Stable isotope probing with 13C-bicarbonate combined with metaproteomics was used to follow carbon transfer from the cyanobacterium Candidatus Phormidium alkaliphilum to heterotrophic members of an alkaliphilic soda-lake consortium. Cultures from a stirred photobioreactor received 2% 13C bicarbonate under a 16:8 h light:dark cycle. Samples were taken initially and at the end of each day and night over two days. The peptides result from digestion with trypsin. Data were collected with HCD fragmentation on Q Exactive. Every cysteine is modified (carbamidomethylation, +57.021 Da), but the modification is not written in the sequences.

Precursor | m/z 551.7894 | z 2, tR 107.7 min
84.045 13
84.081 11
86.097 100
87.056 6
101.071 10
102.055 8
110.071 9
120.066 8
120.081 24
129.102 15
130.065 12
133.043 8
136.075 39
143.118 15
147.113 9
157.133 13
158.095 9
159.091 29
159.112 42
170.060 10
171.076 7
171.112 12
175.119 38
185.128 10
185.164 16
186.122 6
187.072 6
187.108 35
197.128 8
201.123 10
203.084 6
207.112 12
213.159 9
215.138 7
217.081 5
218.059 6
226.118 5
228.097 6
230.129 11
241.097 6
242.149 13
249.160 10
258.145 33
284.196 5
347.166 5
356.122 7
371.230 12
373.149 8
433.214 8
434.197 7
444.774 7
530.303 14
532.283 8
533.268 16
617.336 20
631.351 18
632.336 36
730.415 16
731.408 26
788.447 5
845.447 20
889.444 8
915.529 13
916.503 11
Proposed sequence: WADLSGANLR (high)
Modified residues: none | Formula: C48H75N15O15 | Theoretical neutral mass: 1101.5567 Da | Precursor mass error: +6.8 ppm | Matched intensity: 32% | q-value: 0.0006 | Neutral mass: 1101.564 Da | Residues the ladder does not order: W1-A2, G6-L9
Ions assigned: imm. L/I (86.10), imm. N (87.06), imm. W (159.09), y1 (175.12), a2 (230.13), LSG internal (258.15), b3 (373.15), y5 (530.30), y6 (617.34), y7 (730.42), y8 (845.45)